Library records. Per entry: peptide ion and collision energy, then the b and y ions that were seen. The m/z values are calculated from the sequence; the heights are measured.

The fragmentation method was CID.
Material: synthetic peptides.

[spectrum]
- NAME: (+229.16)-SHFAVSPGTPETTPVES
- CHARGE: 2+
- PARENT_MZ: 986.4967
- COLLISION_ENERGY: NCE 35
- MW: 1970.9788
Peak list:
431.214   38 = y4 | 454.261   4 = b2 | 532.261   9 = y5 | 601.330   11 = b3 | 633.309   1 = y6 | 670.346   11 = b11 2+ | 672.367   22 = b4 | 720.870   13 = b12 2+
762.352   38 = y7 | 771.435   97 = b5 | 819.920   8 = b14 2+ | 828.399   8 = y16 2+ | 858.467   72 = b6 | 859.404   84 = y8 | 869.454   26 = b15 2+ | 933.975   100 = b16 2+
955.520   14 = b7 | 960.452   17 = y9 | 1012.541   8 = b8 | 1017.474   1 = y10 | 1113.589   59 = b9 | 1114.526   72 = y11 | 1201.558   36 = y12 | 1300.627   1 = y13
1339.684   17 = b11 | 1440.732   7 = b12 | 1518.732   4 = y15 | 1541.780   30 = b13 | 1655.791   1 = y16

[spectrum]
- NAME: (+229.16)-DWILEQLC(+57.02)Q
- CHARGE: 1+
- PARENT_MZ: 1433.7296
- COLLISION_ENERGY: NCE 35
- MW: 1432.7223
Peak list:
531.276   20 = b2 | 644.361   36 = b3 | 757.445   39 = b4 | 886.487   62 = b5 | 903.460   16 = y7 | 1014.546   100 = b6 | 1089.540   4 = y8 | 1127.630   70 = b7
1287.661   41 = b8

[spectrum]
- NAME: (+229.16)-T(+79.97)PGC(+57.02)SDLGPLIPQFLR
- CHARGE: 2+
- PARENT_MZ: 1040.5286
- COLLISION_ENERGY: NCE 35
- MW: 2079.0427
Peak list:
411.184   29 = b1 | 435.271   3 = y3 | 492.305   3 = y8 2+ | 520.816   2 = y9 2+ | 563.330   2 = y4 | 565.258   3 = b3 | 634.872   3 = y11 2+ | 660.383   82 = y5
678.388   3 = y12 2+ | 725.289   8 = b4 | 758.403   5 = y13 2+ | 773.467   15 = y6 | 786.914   12 = y14 2+ | 812.321   9 = b5 | 835.440   12 = y15 2+ | 886.551   7 = y7
927.348   40 = b6 | 983.604   29 = y8 | 1040.432   3 = b7 | 1097.454   10 = b8 | 1153.709   55 = y10 | 1194.506   2 = b9 | 1268.736   8 = y11 | 1307.590   9 = b10
1355.768   8 = y12 | 1420.674   46 = b11 | 1515.799   5 = y13 | 1517.727   2 = b12 | 1572.820   1 = y14 | 1645.786   1 = b13 | 1669.873   100 = y15 | 1905.938   10 = b15

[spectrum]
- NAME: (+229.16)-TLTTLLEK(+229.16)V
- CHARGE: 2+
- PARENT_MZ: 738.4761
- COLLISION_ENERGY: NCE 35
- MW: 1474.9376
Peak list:
331.218   16 = b1 | 444.302   17 = b2 | 475.344   43 = y2 | 516.829   3 = y7 2+ | 545.350   19 = b3 | 573.371   2 = y8 2+ | 604.387   26 = y3 | 646.397   20 = b4
679.937   100 = b8 2+ | 717.471   41 = y4 | 759.481   25 = b5 | 830.555   20 = y5 | 872.565   26 = b6 | 931.603   29 = y6 | 1001.608   33 = b7 | 1032.650   35 = y7
1145.734   23 = y8

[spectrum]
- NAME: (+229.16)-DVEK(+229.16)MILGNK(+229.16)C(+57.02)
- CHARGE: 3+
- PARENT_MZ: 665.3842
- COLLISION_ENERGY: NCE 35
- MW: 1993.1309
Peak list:
345.197   21 = b1 | 444.266   5 = b2 | 465.787   21 = b4 2+ | 467.273   2 = y6 2+ | 531.307   78 = b5 2+ | 532.793   6 = y7 2+ | 536.306   8 = y2 | 573.308   36 = b3
587.849   100 = b6 2+ | 644.391   92 = b7 2+ | 650.349   43 = y3 | 672.902   5 = b8 2+ | 707.371   49 = y4 | 711.422   24 = y8 2+ | 729.923   19 = b9 2+ | 775.944   8 = y9 2+
820.455   52 = y5 | 825.478   36 = y10 2+ | 908.552   3 = b10 2+ | 933.539   13 = y6 | 1061.607   3 = b5 | 1064.579   5 = y7 | 1174.691   6 = b6 | 1287.775   3 = b7

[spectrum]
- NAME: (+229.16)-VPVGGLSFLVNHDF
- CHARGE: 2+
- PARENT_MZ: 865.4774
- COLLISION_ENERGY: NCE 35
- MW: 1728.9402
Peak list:
329.239   42 = b1 | 418.172   17 = y3 | 426.291   1 = b2 | 525.360   10 = b3 | 532.215   21 = y4 | 582.381   4 = b4 | 631.283   9 = y5 | 639.403   8 = b5
701.362   4 = y13 2+ | 725.424   26 = b12 2+ | 744.367   12 = y6 | 752.487   18 = b6 | 782.938   100 = b13 2+ | 839.519   18 = b7 | 891.436   6 = y7 | 978.468   9 = y8
986.587   30 = b8 | 1091.552   1 = y9 | 1099.671   56 = b9 | 1148.573   3 = y10 | 1198.740   80 = b10 | 1205.595   9 = y11 | 1304.663   2 = y12 | 1312.783   55 = b11
1401.716   70 = y13

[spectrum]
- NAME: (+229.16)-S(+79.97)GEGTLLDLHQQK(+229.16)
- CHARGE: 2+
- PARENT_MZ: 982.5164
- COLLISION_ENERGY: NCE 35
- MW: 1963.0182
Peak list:
376.276   12 = y1 | 397.169   7 = b1 | 504.334   11 = y2 | 555.827   2 = y7 2+ | 583.233   9 = b3 | 632.393   17 = y3 | 640.254   2 = b4 | 691.404   2 = y10 2+
730.853   1 = b11 2+ | 755.925   6 = y11 2+ | 769.452   21 = y4 | 784.436   3 = y12 2+ | 794.882   10 = b12 2+ | 854.386   15 = b6 | 882.536   100 = y5 | 967.470   9 = b7
997.563   23 = y6 | 1082.497   46 = b8 | 1110.647   16 = y7 | 1195.581   8 = b9 | 1223.731   10 = y8 | 1324.779   4 = y9 | 1332.640   4 = b10 | 1381.800   18 = y10
1460.698   4 = b11 | 1510.843   2 = y11 | 1567.864   14 = y12 | 1588.757   4 = b12

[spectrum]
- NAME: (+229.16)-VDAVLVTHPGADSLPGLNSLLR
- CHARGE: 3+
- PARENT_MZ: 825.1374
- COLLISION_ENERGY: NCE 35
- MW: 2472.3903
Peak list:
288.203   1 = y2 | 301.685   4 = y5 2+ | 329.239   6 = b1 | 386.737   3 = y7 2+ | 401.287   2 = y3 | 444.266   12 = b2 | 488.319   5 = y4 | 515.303   9 = b3
532.819   19 = b8 2+ | 535.322   4 = y10 2+ | 581.345   7 = b9 2+ | 592.835   4 = y11 2+ | 602.362   7 = y5 | 609.856   11 = b10 2+ | 614.371   26 = b4 | 628.354   10 = y12 2+
645.374   21 = b11 2+ | 702.888   36 = b12 2+ | 705.391   67 = y14 2+ | 715.446   11 = y6 | 727.455   42 = b5 | 746.404   21 = b13 2+ | 772.468   15 = y7 | 773.920   18 = y15 2+
802.946   100 = b14 2+ | 851.472   5 = b15 2+ | 869.520   94 = y8 | 873.979   3 = y17 2+ | 879.983   4 = b16 2+ | 927.571   38 = b7 | 930.521   9 = y18 2+ | 936.525   7 = b17 2+
980.055   1 = y19 2+ | 982.604   12 = y9 | 993.547   7 = b18 2+ | 1015.573   14 = y20 2+ | 1037.062   9 = b19 2+ | 1064.630   28 = b8 | 1069.636   24 = y10 | 1073.087   10 = y21 2+
1093.605   2 = b20 2+ | 1150.147   8 = b21 2+ | 1161.683   5 = b9 | 1184.663   8 = y11 | 1255.700   6 = y12 | 1312.722   10 = y13 | 1404.768   1 = b12 | 1409.775   54 = y14
1491.800   3 = b13 | 1546.834   2 = y15 | 1647.881   2 = y16

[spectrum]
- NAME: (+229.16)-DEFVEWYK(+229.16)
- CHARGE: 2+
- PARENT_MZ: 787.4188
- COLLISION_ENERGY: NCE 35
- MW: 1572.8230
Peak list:
345.197   33 = b1 | 376.276   37 = y1 | 474.240   44 = b2 | 539.339   57 = y2 | 615.324   1 = y7 2+ | 621.308   61 = b3 | 720.377   54 = b4 | 725.418   93 = y3
849.419   100 = b5 | 854.461   64 = y4 | 953.529   38 = y5 | 1035.499   40 = b6 | 1100.598   43 = y6 | 1198.562   26 = b7 | 1229.640   28 = y7